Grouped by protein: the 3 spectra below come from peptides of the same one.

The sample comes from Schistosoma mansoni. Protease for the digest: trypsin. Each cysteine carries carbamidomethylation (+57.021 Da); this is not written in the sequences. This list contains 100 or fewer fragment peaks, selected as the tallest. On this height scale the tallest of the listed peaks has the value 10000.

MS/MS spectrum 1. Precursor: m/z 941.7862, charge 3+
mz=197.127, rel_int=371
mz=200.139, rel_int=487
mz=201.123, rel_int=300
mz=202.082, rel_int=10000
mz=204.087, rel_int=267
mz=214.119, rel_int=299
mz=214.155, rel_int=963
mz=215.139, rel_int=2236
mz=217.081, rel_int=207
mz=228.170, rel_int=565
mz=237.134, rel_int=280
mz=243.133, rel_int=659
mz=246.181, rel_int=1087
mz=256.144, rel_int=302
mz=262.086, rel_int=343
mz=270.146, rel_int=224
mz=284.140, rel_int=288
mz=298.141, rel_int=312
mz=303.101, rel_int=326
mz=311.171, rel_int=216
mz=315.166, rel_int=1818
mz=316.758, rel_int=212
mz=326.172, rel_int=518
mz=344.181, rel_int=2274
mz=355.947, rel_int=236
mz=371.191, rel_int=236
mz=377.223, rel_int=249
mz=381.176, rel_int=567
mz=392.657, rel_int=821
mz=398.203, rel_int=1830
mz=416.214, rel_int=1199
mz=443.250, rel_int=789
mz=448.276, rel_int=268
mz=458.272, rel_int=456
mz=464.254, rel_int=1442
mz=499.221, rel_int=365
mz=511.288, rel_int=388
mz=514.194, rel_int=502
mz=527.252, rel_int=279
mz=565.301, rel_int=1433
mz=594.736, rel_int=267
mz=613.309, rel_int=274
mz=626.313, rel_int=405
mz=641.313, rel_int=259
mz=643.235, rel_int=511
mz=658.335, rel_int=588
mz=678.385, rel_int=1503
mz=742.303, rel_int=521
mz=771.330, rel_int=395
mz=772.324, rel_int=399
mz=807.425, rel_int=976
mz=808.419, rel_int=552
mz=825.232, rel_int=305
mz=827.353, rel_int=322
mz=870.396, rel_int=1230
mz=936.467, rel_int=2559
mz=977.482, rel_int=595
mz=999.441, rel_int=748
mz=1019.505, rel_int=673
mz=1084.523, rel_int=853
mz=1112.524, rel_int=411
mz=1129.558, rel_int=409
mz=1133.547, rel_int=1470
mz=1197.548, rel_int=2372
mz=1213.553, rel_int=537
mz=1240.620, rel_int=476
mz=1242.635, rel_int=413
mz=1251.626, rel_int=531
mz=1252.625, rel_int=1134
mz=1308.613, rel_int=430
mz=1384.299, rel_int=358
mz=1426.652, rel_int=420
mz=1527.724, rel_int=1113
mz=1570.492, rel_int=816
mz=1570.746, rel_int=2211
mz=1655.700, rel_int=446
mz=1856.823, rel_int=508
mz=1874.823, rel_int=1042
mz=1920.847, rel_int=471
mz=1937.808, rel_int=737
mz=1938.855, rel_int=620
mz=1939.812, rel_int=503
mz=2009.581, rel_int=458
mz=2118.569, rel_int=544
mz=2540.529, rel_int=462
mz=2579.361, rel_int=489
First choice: SNITLEVKPWDDEVNM[+15.9949]EELTSMVK (99%)
Identified fragments: 197.127 is int. IT-H2O, 202.082 is b_2, 214.119 is int. VN, 215.139 is int. IT, 228.170 is y_2-H2O, 243.133 is int. LE, 246.181 is y_2, 256.144 is int. PW-CO, 262.086 is int. NM[+15.9949], 284.140 is int. PW, 298.141 is b_3-NH3, 315.166 is b_3, 326.172 is int. TLE-H2O, 344.181 is int. TLE, 377.223 is y_3, 398.203 is b_4-H2O, 416.214 is b_4, 443.250 is b_8++, 464.254 is y_4, 511.288 is b_5-H2O, 514.194 is int. PWDD, 565.301 is y_5, 641.313 is b_6-NH3, 643.235 is int. PWDDE, 658.335 is b_6, 678.385 is y_6, 742.303 is int. PWDDEV, 807.425 is y_7, 936.467 is y_8, 1019.505 is y_9-CH4SO, 1133.547 is y_10-CH4SO, 1197.548 is y_10, 1527.724 is b_13, 1655.700 is y_14, 1920.847 is y_16-H2O, 1938.855 is y_16

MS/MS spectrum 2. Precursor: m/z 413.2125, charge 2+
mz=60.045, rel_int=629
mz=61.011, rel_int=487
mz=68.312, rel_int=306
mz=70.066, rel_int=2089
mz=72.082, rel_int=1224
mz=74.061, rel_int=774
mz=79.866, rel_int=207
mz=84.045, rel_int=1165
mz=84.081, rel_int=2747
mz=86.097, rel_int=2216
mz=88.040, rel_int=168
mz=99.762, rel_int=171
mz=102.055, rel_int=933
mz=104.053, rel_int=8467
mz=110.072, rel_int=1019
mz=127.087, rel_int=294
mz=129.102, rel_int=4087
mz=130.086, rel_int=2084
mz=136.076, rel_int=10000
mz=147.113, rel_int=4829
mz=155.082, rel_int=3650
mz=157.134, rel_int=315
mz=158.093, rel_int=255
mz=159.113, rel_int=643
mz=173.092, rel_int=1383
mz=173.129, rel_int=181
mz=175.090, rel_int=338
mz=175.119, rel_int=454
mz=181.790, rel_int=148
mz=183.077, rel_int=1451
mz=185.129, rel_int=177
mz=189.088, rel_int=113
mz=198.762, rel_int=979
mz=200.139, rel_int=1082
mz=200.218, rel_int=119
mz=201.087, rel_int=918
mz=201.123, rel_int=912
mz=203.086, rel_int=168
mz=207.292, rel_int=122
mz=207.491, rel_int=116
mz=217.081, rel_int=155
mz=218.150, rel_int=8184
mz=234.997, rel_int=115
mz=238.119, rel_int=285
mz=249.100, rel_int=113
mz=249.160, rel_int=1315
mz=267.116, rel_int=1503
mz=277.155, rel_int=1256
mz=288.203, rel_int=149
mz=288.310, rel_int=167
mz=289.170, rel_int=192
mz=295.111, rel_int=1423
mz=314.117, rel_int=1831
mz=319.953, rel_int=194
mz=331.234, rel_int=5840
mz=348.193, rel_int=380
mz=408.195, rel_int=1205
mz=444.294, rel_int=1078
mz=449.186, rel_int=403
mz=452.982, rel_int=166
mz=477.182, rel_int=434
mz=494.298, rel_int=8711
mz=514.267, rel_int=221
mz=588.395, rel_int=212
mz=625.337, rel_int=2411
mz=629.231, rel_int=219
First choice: EAMYLAK (99%)
Identified fragments: 84.045 is imm E-H2O, 84.081 is imm K-NH3, 86.097 is imm L/I, 102.055 is a_1, 104.053 is imm M, 129.102 is y_1-H2O, 130.086 is y_1-NH3, 136.076 is imm Y, 147.113 is y_1, 157.134 is int. LA-CO, 173.092 is a_2, 175.090 is int. AM-CO, 183.077 is b_2-H2O, 185.129 is int. LA, 200.139 is y_2-H2O, 201.087 is b_2, 201.123 is y_2-NH3, 203.086 is int. AM, 218.150 is y_2, 249.160 is int. YL-CO, 267.116 is int. MY-CO, 277.155 is int. YL, 295.111 is int. MY, 314.117 is b_3-H2O, 331.234 is y_3, 348.193 is int. YLA, 408.195 is int. MYL, 477.182 is b_4-H2O, 494.298 is y_4, 625.337 is y_5

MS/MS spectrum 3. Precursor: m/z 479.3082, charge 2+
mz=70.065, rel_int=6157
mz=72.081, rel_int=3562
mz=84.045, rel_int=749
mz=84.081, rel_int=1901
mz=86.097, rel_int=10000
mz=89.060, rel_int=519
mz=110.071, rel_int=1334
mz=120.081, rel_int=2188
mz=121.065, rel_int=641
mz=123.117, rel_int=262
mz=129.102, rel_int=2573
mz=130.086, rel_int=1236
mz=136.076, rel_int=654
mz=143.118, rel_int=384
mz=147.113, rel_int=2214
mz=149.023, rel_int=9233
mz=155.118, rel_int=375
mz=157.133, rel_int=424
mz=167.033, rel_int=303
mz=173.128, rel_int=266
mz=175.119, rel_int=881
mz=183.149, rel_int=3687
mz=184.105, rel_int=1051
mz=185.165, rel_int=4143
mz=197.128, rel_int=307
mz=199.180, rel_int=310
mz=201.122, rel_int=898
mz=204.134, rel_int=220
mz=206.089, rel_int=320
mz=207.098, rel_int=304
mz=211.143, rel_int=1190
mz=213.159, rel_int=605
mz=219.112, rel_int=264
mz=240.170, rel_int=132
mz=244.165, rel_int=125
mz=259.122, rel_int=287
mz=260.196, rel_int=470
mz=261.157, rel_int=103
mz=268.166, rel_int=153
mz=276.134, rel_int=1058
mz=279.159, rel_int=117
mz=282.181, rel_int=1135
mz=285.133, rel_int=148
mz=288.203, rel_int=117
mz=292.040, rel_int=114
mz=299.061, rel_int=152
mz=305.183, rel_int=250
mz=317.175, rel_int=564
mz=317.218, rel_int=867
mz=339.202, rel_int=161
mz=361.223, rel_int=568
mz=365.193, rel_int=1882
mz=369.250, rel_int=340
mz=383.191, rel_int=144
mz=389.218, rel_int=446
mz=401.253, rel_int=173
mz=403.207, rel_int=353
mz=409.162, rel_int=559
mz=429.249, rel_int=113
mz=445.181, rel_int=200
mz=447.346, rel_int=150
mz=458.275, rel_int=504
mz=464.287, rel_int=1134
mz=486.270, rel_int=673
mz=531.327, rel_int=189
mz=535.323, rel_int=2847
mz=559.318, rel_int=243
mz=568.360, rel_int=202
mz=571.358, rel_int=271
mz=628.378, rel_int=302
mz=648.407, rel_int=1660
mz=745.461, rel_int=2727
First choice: LVPIAFGIK (99%)
Identified fragments: 70.065 is imm P, 72.081 is imm V, 84.081 is imm K-NH3, 86.097 is imm L/I, 120.081 is imm F, 129.102 is y_1-H2O, 130.086 is y_1-NH3, 147.113 is y_1, 183.149 is int. PI-CO, 185.165 is a_2, 197.128 is int. VP, 211.143 is int. PI, 213.159 is b_2, 219.112 is int. AF, 260.196 is y_2, 268.166 is y_5++, 276.134 is int. AFG, 282.181 is int. PIA, 317.218 is y_3, 389.218 is int. IAFG, 429.249 is int. PIAF, 464.287 is y_4, 486.270 is int. PIAFG, 535.323 is y_5, 648.407 is y_6, 745.461 is y_7

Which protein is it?
Putative elongation factor-1 beta,delta (A0A3Q0KBP0).

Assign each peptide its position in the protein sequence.
EAMYLAK (137-143), SNITLEVKPWDDEVNMEELTSMVK (154-177), LVPIAFGIK (191-199).

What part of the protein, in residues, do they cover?
They cover 40 of 239 residues (17%).